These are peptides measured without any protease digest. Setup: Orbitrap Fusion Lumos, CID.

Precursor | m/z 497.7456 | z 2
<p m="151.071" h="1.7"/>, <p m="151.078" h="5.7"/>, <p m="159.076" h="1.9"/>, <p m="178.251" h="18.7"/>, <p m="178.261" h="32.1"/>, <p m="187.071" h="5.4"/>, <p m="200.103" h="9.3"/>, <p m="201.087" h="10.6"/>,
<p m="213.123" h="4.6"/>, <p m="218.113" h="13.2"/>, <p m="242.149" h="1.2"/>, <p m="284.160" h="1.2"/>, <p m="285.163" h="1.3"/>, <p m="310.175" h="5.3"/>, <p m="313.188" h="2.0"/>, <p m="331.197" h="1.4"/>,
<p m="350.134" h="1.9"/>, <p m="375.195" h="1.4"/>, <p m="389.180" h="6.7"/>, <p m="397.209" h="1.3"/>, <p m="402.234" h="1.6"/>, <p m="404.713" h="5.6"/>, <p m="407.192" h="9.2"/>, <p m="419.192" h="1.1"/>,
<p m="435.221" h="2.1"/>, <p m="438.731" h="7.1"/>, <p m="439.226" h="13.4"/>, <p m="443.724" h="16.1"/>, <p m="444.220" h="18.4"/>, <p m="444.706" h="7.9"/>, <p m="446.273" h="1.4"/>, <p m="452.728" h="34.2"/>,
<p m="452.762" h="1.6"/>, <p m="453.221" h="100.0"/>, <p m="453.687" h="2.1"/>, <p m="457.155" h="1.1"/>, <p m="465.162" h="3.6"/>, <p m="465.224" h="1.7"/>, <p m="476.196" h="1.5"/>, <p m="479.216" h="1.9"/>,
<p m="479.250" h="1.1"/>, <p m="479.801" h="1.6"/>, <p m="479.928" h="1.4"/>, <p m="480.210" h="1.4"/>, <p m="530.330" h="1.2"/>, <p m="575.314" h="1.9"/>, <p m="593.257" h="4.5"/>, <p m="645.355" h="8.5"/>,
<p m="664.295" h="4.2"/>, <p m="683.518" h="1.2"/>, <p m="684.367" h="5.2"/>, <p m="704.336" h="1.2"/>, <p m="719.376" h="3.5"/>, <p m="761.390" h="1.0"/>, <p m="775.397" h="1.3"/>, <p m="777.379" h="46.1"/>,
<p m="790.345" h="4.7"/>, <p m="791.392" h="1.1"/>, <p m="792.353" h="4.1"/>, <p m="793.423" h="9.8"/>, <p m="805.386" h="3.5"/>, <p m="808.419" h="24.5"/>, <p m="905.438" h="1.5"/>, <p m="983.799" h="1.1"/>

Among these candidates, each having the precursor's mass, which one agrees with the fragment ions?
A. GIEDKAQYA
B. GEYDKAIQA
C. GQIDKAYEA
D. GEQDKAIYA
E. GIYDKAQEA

B

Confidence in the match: 99%
Fragment matches:
mz,ion
159.076,a(2)
187.071,b(2)
200.103,y(2)-H2O
201.087,y(2)-NH3
218.113,y(2)
242.149,IQ internal
313.188,y(3)-H2O
331.197,y(3)
350.134,b(3)
402.234,y(4)
404.713,y(7) 2+
407.192,YDK internal
444.220,b(8)-H2O 2+
444.706,b(8)-NH3 2+
453.221,b(8) 2+
465.162,b(4)
530.330,y(5)
593.257,b(5)
645.355,y(6)
664.295,b(6)
777.379,b(7)
791.392,y(7)-NH3
808.419,y(7)
905.438,b(8)
Further peaks fit a co-eluting peptide: AEFAERTVA, charge 2, m/z 497.25; its peaks: b(4) 419.192, y(4) 446.273, y(5) 575.314, b(6) 704.336, y(7) 793.423, b(7) 805.386